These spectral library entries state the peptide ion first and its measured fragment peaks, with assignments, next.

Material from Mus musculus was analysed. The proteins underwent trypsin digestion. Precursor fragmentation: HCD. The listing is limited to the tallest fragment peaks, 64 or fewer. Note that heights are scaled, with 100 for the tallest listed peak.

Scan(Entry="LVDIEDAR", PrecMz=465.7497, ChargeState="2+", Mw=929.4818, peaks={
    100.471: 3,
    110.072: 13,
    120.081: 9,
    129.103: 12,
    130.086: 5,
    133.044: 9,
    136.076: 4,
    143.118: 13,
    147.113: 5,
    148.146: 3,
    158.093: (3, "y1-NH3"),
    159.092: 3,
    173.129: 3,
    175.119: (19, "y1"),
    185.165: (85, "a2"),
    201.124: (14, "int. DI-CO"),
    213.160: (10, "b2"),
    222.111: 3,
    225.513: 8,
    229.119: (3, "int. DI"),
    229.130: (3, "y2-NH3"),
    240.134: 3,
    246.156: (70, "y2"),
    246.170: 4,
    280.111: 4,
    305.682: 4,
    328.187: (5, "b3"),
    361.184: (5, "y3"),
    490.226: (12, "y4"),
    555.328: 3,
    603.310: (26, "y5"),
    647.337: 17,
    700.329: (3, "y6-H2O"),
    718.337: (100, "y6"),
    718.408: 3,
    817.405: (17, "y7")
})
Assignment confidence: 99%

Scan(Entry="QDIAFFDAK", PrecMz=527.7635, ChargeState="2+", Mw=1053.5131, peaks={
    101.071: (23, "a1"),
    103.039: 10,
    105.066: 14,
    110.072: 56,
    115.087: 13,
    120.081: (62, "F immonium"),
    129.102: (71, "y1-H2O"),
    130.065: 25,
    130.086: (32, "y1-NH3"),
    132.081: 22,
    136.076: 17,
    147.113: (51, "y1"),
    157.134: 6,
    159.092: 70,
    166.061: 7,
    170.060: 13,
    171.149: 35,
    175.119: 21,
    181.061: 25,
    187.144: 6,
    191.118: (18, "int. AF-CO"),
    197.104: 14,
    198.087: 19,
    199.071: 12,
    200.139: (7, "y2-H2O"),
    201.124: (12, "y2-NH3"),
    208.072: 11,
    216.098: (17, "a2"),
    218.150: (100, "y2"),
    219.113: (19, "int. AF"),
    225.098: 41,
    225.671: 9,
    226.082: (47, "b2-H2O"),
    227.066: (16, "b2-NH3"),
    244.093: (39, "b2"),
    245.127: 11,
    258.160: 14,
    259.111: 6,
    262.151: 12,
    263.102: (16, "int. FD"),
    267.149: 7,
    294.145: 13,
    312.155: 35,
    322.188: 5,
    333.177: (39, "y3"),
    339.166: (14, "b3-H2O"),
    340.150: (37, "b3-NH3"),
    340.230: 12,
    357.177: (7, "b3"),
    372.167: 7,
    384.286: 12,
    410.171: (25, "int. FFD"),
    410.203: (22, "b4-H2O"),
    480.246: (57, "y4"),
    481.208: (13, "int. AFFD"),
    557.273: (16, "b5-H2O"),
    572.330: 12,
    622.284: 7,
    627.313: (48, "y5"),
    682.432: 7,
    698.351: (69, "y6"),
    704.338: (10, "b6-H2O"),
    811.438: (20, "y7"),
    819.368: (32, "b7-H2O")
})
Assignment confidence: 99%